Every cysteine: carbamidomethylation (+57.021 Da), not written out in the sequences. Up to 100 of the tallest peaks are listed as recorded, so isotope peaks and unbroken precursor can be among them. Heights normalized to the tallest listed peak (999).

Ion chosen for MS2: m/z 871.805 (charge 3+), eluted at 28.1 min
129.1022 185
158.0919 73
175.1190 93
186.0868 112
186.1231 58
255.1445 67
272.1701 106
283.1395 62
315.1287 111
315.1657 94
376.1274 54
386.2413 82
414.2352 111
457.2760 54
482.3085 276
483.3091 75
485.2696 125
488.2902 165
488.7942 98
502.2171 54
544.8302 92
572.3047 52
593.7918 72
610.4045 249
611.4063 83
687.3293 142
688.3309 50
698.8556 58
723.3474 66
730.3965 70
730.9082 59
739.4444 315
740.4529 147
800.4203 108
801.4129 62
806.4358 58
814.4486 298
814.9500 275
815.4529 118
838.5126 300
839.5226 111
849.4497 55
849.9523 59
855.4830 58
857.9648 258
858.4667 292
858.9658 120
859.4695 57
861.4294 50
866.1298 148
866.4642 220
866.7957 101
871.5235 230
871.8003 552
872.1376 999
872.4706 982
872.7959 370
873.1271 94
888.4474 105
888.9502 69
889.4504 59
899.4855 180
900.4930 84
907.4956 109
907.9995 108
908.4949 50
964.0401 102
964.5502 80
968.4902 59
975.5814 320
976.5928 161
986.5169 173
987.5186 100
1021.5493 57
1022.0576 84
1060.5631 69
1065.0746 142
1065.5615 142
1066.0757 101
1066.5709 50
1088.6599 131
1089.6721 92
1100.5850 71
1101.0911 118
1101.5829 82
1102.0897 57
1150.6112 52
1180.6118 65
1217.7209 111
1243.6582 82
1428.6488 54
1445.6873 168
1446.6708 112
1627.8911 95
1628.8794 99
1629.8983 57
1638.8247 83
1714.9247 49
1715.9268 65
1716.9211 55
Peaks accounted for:
ion	m/z
precursor^3+i	872.1376
precursor^3+2i	872.4706
precursor^3	871.8003
y8	975.5814
y6	739.4444
y7	838.5126
y14^2	814.4486
y15^2+i	858.4667
y4	482.3085
y14^2+i	814.9500
y15^2	857.9648
y5	610.4045
precursor-NH3^3+i	866.4642
b9	899.4855
b10	986.5169
y8^2	488.2902
y8+i	976.5928
precursor-NH3^3	866.1298
y6+i	740.4529
y19^2	1065.0746
b11-H2O	1065.5615
b7	687.3293
y9	1088.6599
b5	485.2696
y15^2+2i	858.9658
y14^2+2i	815.4529
y20^2+i	1101.0911
AN internal	186.0868
y7+i	839.5226
b4	414.2352
y16^2	907.4956
b8	800.4203
y16^2+i	907.9995
y2	272.1701
b17^2	888.4474
y17^2	964.0401
precursor-NH3^3+2i	866.7957
b10+i	987.5186
y8^2+i	488.7942
y14	1627.8911
b3	315.1657
y1	175.1190
y9+i	1089.6721
y9^2	544.8302
b9+i	900.4930
y18^2+i	1022.0576
b16	1638.8247
y5+i	611.4063
a4	386.2413
y17^2+i	964.5502
y4+i	483.3091
y1-NH3	158.0919
y20^2	1100.5850
y12^2	730.3965
b17^2+i	888.9502
y2-NH3	255.1445
y15+i	1715.9268
PAN internal	283.1395
b10-H2O	968.4902
y15-NH3^2+i	849.9523
b17^2+2i	889.4504
b2	186.1231
b14^2	698.8556
y15^2+3i	859.4695
y18^2	1021.5493
y15+2i	1716.9211
y15-NH3^2	849.4497
a5	457.2760
b6	572.3047
y16^2+2i	908.4949
b11-H2O+i	1066.5709
b7+i	688.3309
y15	1714.9247
Matches:
#1 KGEVASDLVSPANQELHVEKPLPR (confident)
Theoretical neutral mass: 2612.3922 Da | Intensity explained: 81% | Backbone bonds with an ion: 19 of 23 | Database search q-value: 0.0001 | From protein: Transcription factor 20 (TCF20, Q9UGU0) | Position in protein: 1409-1432 | Protein's organism: Homo sapiens | Precursor neutral mass: 2612.393 Da | Residues whose order the peaks leave open: K1-G2, P11-A12, N13-Q14, P21-L22

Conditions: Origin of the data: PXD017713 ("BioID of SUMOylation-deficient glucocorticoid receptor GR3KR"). The sample derives from Homo sapiens. BioID proximity labelling was used to assess how SUMOylation of the glucocorticoid receptor affects its protein-protein interactions. HEK293 Flp-In T-REx cells expressing a BirA*-fused SUMOylation-deficient GR mutant (K277,293,703R) were treated with dexamethasone or ethanol vehicle together with biotin, in triplicate. Experimental condition: strain: Flp-In 293 T-REx; material: cells; genotype: BirA*-GR3KR SUMOylation-deficient glucocorticoid receptor (K277,293,703R), tetracycline-inducible; treatment: dexamethasone; time: 6 h; extract: Strep-Tactin biotin pull-down. enzyme=trypsin. How were the spectra acquired? On LTQ Orbitrap Elite, using HCD.